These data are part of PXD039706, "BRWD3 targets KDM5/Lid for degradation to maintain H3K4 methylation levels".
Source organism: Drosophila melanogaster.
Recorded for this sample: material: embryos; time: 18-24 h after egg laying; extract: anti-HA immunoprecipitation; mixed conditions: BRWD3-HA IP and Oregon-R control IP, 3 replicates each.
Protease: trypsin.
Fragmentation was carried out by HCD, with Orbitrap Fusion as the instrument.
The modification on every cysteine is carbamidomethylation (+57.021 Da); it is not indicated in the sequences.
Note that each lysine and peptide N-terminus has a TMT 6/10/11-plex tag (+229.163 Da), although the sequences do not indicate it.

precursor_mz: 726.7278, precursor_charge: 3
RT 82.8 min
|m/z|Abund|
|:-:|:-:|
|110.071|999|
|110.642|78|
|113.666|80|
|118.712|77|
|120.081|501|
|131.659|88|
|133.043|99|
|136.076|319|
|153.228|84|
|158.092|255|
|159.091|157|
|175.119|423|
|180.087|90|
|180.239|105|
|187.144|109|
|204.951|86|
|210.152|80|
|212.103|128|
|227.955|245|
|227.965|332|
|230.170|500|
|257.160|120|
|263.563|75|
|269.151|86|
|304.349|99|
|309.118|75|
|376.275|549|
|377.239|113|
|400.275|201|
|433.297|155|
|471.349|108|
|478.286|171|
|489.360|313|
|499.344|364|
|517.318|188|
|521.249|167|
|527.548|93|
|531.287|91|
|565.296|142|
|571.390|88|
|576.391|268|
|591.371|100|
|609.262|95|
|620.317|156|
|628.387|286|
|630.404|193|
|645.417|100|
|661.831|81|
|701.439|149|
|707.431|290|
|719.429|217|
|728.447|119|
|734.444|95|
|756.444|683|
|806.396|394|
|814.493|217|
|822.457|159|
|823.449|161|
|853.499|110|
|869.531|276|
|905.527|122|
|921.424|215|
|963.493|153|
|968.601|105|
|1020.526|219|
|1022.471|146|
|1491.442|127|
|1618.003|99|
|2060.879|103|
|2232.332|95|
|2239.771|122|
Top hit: GLVEQLVNNCDMSIK, probability 99%
Modified residues: only the fixed ones; Elemental formula: C87[13C]8H162N22[15N]2O29S2; Protein: Replication factor C subunit 3 (RfC38, Q7KLW6); Taxon: Drosophila melanogaster; Neutral mass: 2177.162 Da; Residues whose order the peaks leave open: G1-L2, N8-C10
Peak annotations: 133.04 (imm C(cam)) | 230.17 (whole tag) | 376.28 (y1) | 400.28 (b2) | 471.35 (a3) | 489.36 (y2) | 499.34 (b3) | 576.39 (y3) | 628.39 (b4) | 707.43 (y4) | 728.45 (a5) | 756.44 (b5) | 822.46 (y5) | 869.53 (b6) | 968.60 (b7)